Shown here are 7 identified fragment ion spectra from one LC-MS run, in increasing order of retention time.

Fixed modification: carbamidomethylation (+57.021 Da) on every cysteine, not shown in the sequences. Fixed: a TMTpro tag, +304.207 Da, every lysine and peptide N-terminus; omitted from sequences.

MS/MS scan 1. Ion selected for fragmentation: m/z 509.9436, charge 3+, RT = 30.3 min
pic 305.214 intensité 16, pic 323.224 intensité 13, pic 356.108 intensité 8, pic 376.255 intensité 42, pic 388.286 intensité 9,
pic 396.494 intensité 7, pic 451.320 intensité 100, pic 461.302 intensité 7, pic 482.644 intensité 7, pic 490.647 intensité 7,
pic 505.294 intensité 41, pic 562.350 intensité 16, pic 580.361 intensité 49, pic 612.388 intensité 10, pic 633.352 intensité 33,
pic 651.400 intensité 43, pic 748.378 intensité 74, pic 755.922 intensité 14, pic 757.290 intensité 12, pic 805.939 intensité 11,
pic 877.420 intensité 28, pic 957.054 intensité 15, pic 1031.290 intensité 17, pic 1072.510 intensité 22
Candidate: AEQDEAEK
Posterior probability: 99%
Could also be: none found
Theoretical neutral mass: 1526.8073 Da | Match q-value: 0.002 | From protein: Ribosome biogenesis regulatory protein homolog (RRS1, Q15050) | Protein's organism: Homo sapiens
Explained peaks:
pic 305.214 intensité 16 intact tag, pic 323.224 intensité 13 n/a, pic 356.108 intensité 8 n/a, pic 376.255 intensité 42 b1, pic 388.286 intensité 9 n/a,
pic 396.494 intensité 7 n/a, pic 451.320 intensité 100 y1, pic 461.302 intensité 7 n/a, pic 482.644 intensité 7 n/a, pic 490.647 intensité 7 n/a,
pic 505.294 intensité 41 b2, pic 562.350 intensité 16 y2-18, pic 580.361 intensité 49 y2, pic 612.388 intensité 10 n/a, pic 633.352 intensité 33 b3,
pic 651.400 intensité 43 y3, pic 748.378 intensité 74 b4, pic 755.922 intensité 14 n/a, pic 757.290 intensité 12 n/a, pic 805.939 intensité 11 n/a,
pic 877.420 intensité 28 b5, pic 957.054 intensité 15 n/a, pic 1031.290 intensité 17 n/a, pic 1072.510 intensité 22 n/a

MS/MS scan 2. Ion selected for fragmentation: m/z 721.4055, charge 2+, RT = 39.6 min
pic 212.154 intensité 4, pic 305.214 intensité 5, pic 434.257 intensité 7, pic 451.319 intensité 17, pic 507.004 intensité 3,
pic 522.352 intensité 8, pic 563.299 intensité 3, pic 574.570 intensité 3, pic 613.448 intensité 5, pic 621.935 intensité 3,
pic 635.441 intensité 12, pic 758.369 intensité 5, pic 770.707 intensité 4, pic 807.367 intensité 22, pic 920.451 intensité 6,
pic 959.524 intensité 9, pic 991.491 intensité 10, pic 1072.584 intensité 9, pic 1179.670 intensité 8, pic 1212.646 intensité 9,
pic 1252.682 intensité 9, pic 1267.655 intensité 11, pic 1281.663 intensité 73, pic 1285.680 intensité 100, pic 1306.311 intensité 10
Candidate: EEEDLAK
Posterior probability: 99%
Could also be: none found
Theoretical neutral mass: 1440.7957 Da | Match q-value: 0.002 | From protein: Signal transducing adapter molecule 1 (STAM, Q92783) | Protein's organism: Homo sapiens
Explained peaks:
pic 212.154 intensité 4 n/a, pic 305.214 intensité 5 intact tag, pic 434.257 intensité 7 b1, pic 451.319 intensité 17 y1, pic 507.004 intensité 3 n/a,
pic 522.352 intensité 8 y2, pic 563.299 intensité 3 b2, pic 574.570 intensité 3 n/a, pic 613.448 intensité 5 n/a, pic 621.935 intensité 3 n/a,
pic 635.441 intensité 12 y3, pic 758.369 intensité 5 n/a, pic 770.707 intensité 4 n/a, pic 807.367 intensité 22 b4, pic 920.451 intensité 6 b5,
pic 959.524 intensité 9 n/a, pic 991.491 intensité 10 b6, pic 1072.584 intensité 9 n/a, pic 1179.670 intensité 8 n/a, pic 1212.646 intensité 9 n/a,
pic 1252.682 intensité 9 n/a, pic 1267.655 intensité 11 n/a, pic 1281.663 intensité 73 n/a, pic 1285.680 intensité 100 n/a, pic 1306.311 intensité 10 n/a

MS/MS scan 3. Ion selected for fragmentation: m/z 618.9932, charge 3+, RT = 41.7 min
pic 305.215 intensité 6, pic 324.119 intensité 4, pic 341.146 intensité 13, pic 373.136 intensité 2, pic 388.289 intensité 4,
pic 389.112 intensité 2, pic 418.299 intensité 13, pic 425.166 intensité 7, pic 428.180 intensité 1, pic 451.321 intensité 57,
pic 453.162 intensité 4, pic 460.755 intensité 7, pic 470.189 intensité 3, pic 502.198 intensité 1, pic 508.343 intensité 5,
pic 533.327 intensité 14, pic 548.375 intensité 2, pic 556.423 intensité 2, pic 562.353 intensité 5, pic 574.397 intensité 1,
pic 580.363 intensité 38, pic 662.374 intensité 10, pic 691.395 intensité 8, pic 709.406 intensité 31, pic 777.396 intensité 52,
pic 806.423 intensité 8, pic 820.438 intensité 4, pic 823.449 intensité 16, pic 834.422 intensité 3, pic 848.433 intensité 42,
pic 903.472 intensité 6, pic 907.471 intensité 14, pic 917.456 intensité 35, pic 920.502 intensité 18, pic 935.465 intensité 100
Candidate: LDEDASPNEEK
Posterior probability: 99%
Could also be: none found
Theoretical neutral mass: 1853.9504 Da | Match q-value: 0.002 | From protein: Kinesin light chain 2 (KLC2, Q9H0B6) | Protein's organism: Homo sapiens
Explained peaks:
pic 305.215 intensité 6 intact tag, pic 324.119 intensité 4 n/a, pic 341.146 intensité 13 internal PNE, pic 373.136 intensité 2 internal NEE, pic 388.289 intensité 4 n/a,
pic 389.112 intensité 2 n/a, pic 418.299 intensité 13 b1, pic 425.166 intensité 7 n/a, pic 428.180 intensité 1 internal SPNE, pic 451.321 intensité 57 y1,
pic 453.162 intensité 4 n/a, pic 460.755 intensité 7 y5^2+, pic 470.189 intensité 3 internal PNEE, pic 502.198 intensité 1 n/a, pic 508.343 intensité 5 n/a,
pic 533.327 intensité 14 b2, pic 548.375 intensité 2 n/a, pic 556.423 intensité 2 n/a, pic 562.353 intensité 5 y2-18, pic 574.397 intensité 1 n/a,
pic 580.363 intensité 38 y2, pic 662.374 intensité 10 b3, pic 691.395 intensité 8 y3-18, pic 709.406 intensité 31 y3, pic 777.396 intensité 52 b4,
pic 806.423 intensité 8 y4-17, pic 820.438 intensité 4 a5, pic 823.449 intensité 16 y4, pic 834.422 intensité 3 n/a, pic 848.433 intensité 42 b5,
pic 903.472 intensité 6 y5-17, pic 907.471 intensité 14 a6, pic 917.456 intensité 35 b6-18, pic 920.502 intensité 18 y5, pic 935.465 intensité 100 b6

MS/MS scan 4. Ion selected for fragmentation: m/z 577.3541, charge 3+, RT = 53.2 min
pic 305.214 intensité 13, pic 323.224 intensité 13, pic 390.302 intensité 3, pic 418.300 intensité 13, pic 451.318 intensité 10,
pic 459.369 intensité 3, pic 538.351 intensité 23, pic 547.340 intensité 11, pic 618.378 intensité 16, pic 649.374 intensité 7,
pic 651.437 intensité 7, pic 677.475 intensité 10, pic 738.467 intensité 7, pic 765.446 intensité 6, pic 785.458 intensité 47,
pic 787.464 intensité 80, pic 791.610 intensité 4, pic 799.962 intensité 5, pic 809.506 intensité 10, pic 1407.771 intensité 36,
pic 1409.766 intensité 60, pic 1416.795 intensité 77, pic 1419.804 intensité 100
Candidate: IEAFRASLSK
Posterior probability: 99%
Could also be: none found
Theoretical neutral mass: 1729.0384 Da | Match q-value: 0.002
Explained peaks:
pic 305.214 intensité 13 intact tag, pic 323.224 intensité 13 n/a, pic 390.302 intensité 3 a1, pic 418.300 intensité 13 b1, pic 451.318 intensité 10 y1,
pic 459.369 intensité 3 n/a, pic 538.351 intensité 23 y2, pic 547.340 intensité 11 b2, pic 618.378 intensité 16 b3, pic 649.374 intensité 7 n/a,
pic 651.437 intensité 7 y3, pic 677.475 intensité 10 n/a, pic 738.467 intensité 7 y4, pic 765.446 intensité 6 b4, pic 785.458 intensité 47 n/a,
pic 787.464 intensité 80 n/a, pic 791.610 intensité 4 n/a, pic 799.962 intensité 5 n/a, pic 809.506 intensité 10 y5, pic 1407.771 intensité 36 n/a,
pic 1409.766 intensité 60 n/a, pic 1416.795 intensité 77 n/a, pic 1419.804 intensité 100 n/a

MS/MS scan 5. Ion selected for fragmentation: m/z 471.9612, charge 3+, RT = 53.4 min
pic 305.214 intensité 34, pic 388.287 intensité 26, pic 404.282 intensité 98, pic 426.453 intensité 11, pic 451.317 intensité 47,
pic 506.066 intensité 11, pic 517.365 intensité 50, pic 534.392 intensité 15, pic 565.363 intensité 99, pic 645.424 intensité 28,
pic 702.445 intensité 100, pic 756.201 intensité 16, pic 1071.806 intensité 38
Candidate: VLQGFNK
Posterior probability: 99%
Could also be: none found
Theoretical neutral mass: 1412.8637 Da | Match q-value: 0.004 | From protein: Golgi-associated PDZ and coiled-coil motif-containing protein (GOPC, Q9HD26) | Protein's organism: Homo sapiens
Explained peaks:
pic 305.214 intensité 34 intact tag, pic 388.287 intensité 26 n/a, pic 404.282 intensité 98 b1, pic 426.453 intensité 11 n/a, pic 451.317 intensité 47 y1,
pic 506.066 intensité 11 n/a, pic 517.365 intensité 50 b2, pic 534.392 intensité 15 n/a, pic 565.363 intensité 99 y2, pic 645.424 intensité 28 b3,
pic 702.445 intensité 100 b4, pic 756.201 intensité 16 n/a, pic 1071.806 intensité 38 n/a

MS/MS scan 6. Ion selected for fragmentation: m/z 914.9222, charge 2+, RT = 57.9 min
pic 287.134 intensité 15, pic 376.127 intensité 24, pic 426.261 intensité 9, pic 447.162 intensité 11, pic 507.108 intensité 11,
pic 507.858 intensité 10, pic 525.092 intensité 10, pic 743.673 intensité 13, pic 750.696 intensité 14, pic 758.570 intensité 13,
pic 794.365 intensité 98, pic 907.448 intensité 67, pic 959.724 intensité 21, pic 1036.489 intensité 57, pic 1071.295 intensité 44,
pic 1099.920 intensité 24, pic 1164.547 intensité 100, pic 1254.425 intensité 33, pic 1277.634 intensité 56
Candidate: EMNDIEQICSQAS
Posterior probability: 90%
Could also be: none found
Theoretical neutral mass: 1827.8304 Da | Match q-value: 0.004 | From protein: Xaa-Pro aminopeptidase 3 (XPNPEP3, Q9NQH7) | Protein's organism: Homo sapiens
Explained peaks:
pic 287.134 intensité 15 y3-18, pic 376.127 intensité 24 internal CSQ, pic 426.261 intensité 9 n/a, pic 447.162 intensité 11 internal CSQA, pic 507.108 intensité 11 n/a,
pic 507.858 intensité 10 n/a, pic 525.092 intensité 10 n/a, pic 743.673 intensité 13 n/a, pic 750.696 intensité 14 n/a, pic 758.570 intensité 13 n/a,
pic 794.365 intensité 98 b4, pic 907.448 intensité 67 b5, pic 959.724 intensité 21 n/a, pic 1036.489 intensité 57 b6, pic 1071.295 intensité 44 n/a,
pic 1099.920 intensité 24 n/a, pic 1164.547 intensité 100 b7, pic 1254.425 intensité 33 n/a, pic 1277.634 intensité 56 b8

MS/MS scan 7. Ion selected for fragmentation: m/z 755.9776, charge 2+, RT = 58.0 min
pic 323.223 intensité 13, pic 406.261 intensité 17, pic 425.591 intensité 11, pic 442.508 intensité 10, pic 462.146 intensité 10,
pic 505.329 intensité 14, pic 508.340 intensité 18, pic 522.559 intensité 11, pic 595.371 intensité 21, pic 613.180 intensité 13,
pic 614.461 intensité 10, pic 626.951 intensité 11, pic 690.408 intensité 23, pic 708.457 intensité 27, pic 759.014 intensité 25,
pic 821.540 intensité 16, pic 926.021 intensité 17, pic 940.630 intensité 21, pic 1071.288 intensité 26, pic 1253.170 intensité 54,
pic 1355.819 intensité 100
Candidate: TVANLLSGK
Posterior probability: 99%
Could also be: none found
Theoretical neutral mass: 1509.9376 Da | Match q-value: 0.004 | From protein: Treacle protein (TCOF1, Q13428) | Protein's organism: Homo sapiens
Explained peaks:
pic 323.223 intensité 13 n/a, pic 406.261 intensité 17 b1, pic 425.591 intensité 11 n/a, pic 442.508 intensité 10 n/a, pic 462.146 intensité 10 n/a,
pic 505.329 intensité 14 b2, pic 508.340 intensité 18 y2, pic 522.559 intensité 11 n/a, pic 595.371 intensité 21 y3, pic 613.180 intensité 13 n/a,
pic 614.461 intensité 10 n/a, pic 626.951 intensité 11 n/a, pic 690.408 intensité 23 b4, pic 708.457 intensité 27 y4, pic 759.014 intensité 25 n/a,
pic 821.540 intensité 16 y5, pic 926.021 intensité 17 n/a, pic 940.630 intensité 21 n/a, pic 1071.288 intensité 26 n/a, pic 1253.170 intensité 54 n/a,
pic 1355.819 intensité 100 n/a

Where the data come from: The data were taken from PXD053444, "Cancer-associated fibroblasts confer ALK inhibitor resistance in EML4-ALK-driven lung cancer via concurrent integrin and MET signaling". Taxon: Homo sapiens. Sample conditions: run type: fraction series; extract: whole proteome (no phospho-enrichment); tmt channels: vehicle (DMSO) or ALK inhibitor (AL1), monoculture or coculture with fibroblasts, 4 replicates each; fraction: 03. Proteolytic enzyme: trypsin. The experiment used Q Exactive as its mass spectrometer.